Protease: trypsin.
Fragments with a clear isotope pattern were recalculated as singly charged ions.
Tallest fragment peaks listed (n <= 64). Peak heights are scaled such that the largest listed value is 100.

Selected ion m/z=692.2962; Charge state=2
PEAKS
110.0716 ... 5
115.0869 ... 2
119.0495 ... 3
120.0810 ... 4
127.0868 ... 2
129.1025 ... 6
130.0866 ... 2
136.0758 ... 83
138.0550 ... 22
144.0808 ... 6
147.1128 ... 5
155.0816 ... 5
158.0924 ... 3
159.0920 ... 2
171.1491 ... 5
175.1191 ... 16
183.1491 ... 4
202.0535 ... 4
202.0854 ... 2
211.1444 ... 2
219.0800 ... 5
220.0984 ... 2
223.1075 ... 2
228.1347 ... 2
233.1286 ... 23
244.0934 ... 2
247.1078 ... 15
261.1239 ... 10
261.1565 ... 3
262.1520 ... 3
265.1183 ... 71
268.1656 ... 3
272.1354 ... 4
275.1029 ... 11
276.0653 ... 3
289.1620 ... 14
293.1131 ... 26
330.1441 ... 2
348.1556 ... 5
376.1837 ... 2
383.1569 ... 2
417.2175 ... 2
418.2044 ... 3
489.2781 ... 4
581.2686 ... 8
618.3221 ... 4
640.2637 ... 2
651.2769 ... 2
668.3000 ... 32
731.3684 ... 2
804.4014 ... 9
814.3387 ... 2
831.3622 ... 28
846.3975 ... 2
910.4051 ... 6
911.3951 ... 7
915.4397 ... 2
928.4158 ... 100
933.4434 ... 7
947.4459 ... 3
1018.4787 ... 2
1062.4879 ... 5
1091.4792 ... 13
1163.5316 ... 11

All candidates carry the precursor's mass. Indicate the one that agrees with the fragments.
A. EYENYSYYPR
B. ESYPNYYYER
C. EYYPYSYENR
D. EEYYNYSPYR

C, i.e. EYYPYSYENR. Matching b and y ions: 3 for A, 1 for B, 9 for C and 1 for D.

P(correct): 0.99
Fragment assignments:
- 136.0758: Imm-Y
- 158.0924: y1-NH3
- 175.1191: y1
- 233.1286: int(YP-CO)
- 244.0934: int(EN)
- 261.1239: int(YP)
- 265.1183: a2
- 272.1354: y2-NH3
- 275.1029: b2-H2O
- 289.1620: y2
- 293.1131: b2
- 330.1441: int(PYS-H2O)
- 348.1556: int(PYS)
- 418.2044: y3
- 581.2686: y4
- 640.2637: int(PYSYE)
- 651.2769: y5-NH3
- 668.3000: y5
- 814.3387: y6-NH3
- 831.3622: y6
- 910.4051: y7-H2O
- 911.3951: y7-NH3
- 928.4158: y7
- 1091.4792: y8